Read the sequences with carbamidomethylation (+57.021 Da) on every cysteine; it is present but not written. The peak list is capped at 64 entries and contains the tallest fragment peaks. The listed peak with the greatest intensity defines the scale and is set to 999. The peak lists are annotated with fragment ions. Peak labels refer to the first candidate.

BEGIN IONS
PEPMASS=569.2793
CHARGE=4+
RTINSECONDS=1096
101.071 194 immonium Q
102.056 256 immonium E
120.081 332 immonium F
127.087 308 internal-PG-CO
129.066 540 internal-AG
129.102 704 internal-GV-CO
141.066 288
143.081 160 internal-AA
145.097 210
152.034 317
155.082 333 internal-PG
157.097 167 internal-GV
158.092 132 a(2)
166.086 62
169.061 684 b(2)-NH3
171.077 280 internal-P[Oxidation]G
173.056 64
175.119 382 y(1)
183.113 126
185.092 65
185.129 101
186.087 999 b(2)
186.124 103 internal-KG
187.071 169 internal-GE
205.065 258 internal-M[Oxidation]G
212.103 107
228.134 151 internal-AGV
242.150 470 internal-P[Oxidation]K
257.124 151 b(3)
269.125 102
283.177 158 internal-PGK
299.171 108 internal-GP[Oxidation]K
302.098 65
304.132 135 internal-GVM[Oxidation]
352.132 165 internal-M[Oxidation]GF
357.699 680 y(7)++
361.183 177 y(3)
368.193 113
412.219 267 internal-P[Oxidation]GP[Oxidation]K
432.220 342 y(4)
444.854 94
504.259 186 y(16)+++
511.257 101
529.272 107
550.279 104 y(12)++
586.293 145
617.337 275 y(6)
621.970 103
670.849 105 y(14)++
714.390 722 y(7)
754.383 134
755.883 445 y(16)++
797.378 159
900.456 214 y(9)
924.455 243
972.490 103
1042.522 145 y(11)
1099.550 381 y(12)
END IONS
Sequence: GQAGVM[Oxidation]GFP[Oxidation]GP[Oxidation]KGAAGEPGKAGER
Conf.: 0.75
Observed mass: 2273.088 Da

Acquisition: Species sampled: Homo sapiens. Digest: trypsin. Recorded on Q Exactive.